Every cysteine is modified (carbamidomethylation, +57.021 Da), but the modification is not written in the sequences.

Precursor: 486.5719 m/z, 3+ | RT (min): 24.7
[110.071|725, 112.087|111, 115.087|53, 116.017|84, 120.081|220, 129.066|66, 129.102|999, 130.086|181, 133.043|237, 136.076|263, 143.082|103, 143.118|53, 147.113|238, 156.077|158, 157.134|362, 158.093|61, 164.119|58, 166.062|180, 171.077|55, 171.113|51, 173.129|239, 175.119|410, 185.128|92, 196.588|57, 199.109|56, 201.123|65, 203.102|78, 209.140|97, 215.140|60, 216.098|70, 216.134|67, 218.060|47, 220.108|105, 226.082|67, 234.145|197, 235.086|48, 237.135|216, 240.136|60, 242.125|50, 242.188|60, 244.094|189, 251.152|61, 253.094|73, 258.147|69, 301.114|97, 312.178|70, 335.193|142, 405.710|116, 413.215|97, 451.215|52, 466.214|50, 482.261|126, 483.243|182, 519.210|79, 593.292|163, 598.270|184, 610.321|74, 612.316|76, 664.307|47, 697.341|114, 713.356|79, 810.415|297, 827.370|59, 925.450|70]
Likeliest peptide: ALNEGYPTAQHEK, probability 99%
Chemical formula: C63H96N18O22; Precursor mass error: -0.5 ppm; Cleavages seen: 6 of 12; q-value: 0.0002; Species: Oryctolagus cuniculus; Order not fixed by the main ion series: A1-L2, N3-Y6, A9-Q10, H11-E12
What each peak is: y1-H2O (129.102), immonium H (110.071), a2 (157.134), y7 (810.415), immonium Y (136.076), y1 (147.113), y1-NH3 (130.086), y7^2 (405.710), NEG internal (301.114), y3 (413.215), b2 (185.128), y6 (713.356), y5 (612.316), y2-H2O (258.147), PTAQHE internal (664.307)
Further peaks fit a co-eluting peptide: VHLENM(ox)GSHDIVDGNHR (4+), giving y1 (175.119), b2 (237.135), y2 (312.178), y4 (483.243), y5 (598.270), y6 (697.341), y8 (925.450)

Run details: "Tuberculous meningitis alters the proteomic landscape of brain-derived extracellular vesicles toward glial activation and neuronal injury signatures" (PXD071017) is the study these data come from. Taxon: Oryctolagus cuniculus. Brain-derived extracellular vesicles were isolated from young rabbits with tuberculous meningitis (Mycobacterium tuberculosis infection) and from age-matched uninfected controls. Label-free proteomics compared the EV protein content between infected and uninfected animals, with 5 animals per group. Experimental condition: material: brain-derived extracellular vesicles. Digestion of the proteins employed trypsin. The experiment used Orbitrap Exploris 240 as its mass spectrometer.